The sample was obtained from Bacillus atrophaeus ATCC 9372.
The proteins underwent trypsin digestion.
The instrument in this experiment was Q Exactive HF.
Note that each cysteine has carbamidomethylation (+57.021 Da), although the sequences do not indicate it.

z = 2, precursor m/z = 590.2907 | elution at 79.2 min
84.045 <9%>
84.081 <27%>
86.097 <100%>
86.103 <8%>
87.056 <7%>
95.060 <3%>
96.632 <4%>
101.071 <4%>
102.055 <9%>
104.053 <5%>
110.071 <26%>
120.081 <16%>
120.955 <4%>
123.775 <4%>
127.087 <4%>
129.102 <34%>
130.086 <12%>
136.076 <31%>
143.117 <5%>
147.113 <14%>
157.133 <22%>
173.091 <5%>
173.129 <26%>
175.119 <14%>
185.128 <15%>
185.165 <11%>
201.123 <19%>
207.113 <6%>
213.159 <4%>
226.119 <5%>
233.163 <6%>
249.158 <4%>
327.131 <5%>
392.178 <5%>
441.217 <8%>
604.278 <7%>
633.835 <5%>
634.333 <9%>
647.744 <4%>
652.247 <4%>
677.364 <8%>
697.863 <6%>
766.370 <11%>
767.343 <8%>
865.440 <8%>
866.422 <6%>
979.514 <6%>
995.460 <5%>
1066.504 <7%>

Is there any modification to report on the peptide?
No, nothing to report.

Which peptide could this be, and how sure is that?
IAEVYYYMK
Confidence in the match: almost certain
Next best: none

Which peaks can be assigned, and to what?
147.11 → y1
441.22 → y3
604.28 → y4
767.34 → y5
866.42 → y6
995.46 → y7
1066.50 → y8
185.13 → b2
129.10 → y1-H2O
130.09 → y1-NH3
157.13 → a2
84.05 → immonium E-H2O
84.08 → immonium K-NH3
86.10 → immonium L/I
102.06 → immonium E
104.05 → immonium M
136.08 → immonium Y

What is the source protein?
RapI (BATR1942_01315, A0ABN3ZAT4), residues 150 to 158.